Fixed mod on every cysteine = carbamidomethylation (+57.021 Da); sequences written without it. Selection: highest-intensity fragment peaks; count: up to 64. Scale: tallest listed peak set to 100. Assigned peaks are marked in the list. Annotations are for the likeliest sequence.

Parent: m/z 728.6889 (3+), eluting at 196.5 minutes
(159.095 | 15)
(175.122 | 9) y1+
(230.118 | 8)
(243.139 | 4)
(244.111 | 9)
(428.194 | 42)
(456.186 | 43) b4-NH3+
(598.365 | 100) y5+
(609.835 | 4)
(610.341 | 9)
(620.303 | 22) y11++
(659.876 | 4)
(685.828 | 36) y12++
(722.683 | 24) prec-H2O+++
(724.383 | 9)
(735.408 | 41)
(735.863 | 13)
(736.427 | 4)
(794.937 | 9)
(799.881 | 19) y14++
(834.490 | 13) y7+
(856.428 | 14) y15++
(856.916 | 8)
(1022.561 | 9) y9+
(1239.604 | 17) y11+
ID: QTGWLEVMGCGMVHPNVLR [90%]
Modifications: only the fixed ones
Monoisotopic mass: 2183.0438 Da
Mass error: +0.5 ppm
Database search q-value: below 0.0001
Protein: Phenylalanine--tRNA ligase alpha subunit (pheS, Q88K23)
Taxon: Pseudomonas putida
Order not fixed by the main ion series: Q1-W4, E6-V7, G9-C10, G11-M12, V13-H14, P15-L18

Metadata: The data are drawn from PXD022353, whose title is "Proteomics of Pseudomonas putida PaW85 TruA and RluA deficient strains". In terms of species, the sample is from Pseudomonas putida KT2440. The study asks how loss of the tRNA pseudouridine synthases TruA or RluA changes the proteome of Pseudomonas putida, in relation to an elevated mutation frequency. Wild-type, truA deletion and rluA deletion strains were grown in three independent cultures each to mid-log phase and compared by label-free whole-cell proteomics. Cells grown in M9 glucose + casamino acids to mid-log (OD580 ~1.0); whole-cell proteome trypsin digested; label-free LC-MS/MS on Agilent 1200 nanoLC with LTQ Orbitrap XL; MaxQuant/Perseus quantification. The sample: strain: PaW85 (KT2440 isogenic); material: whole cells; genotype: rluA deletion; medium: M9 glucose + casamino acids; time: mid-log phase. Enzymatic digestion was performed using trypsin. Spectrometer: LTQ Orbitrap XL.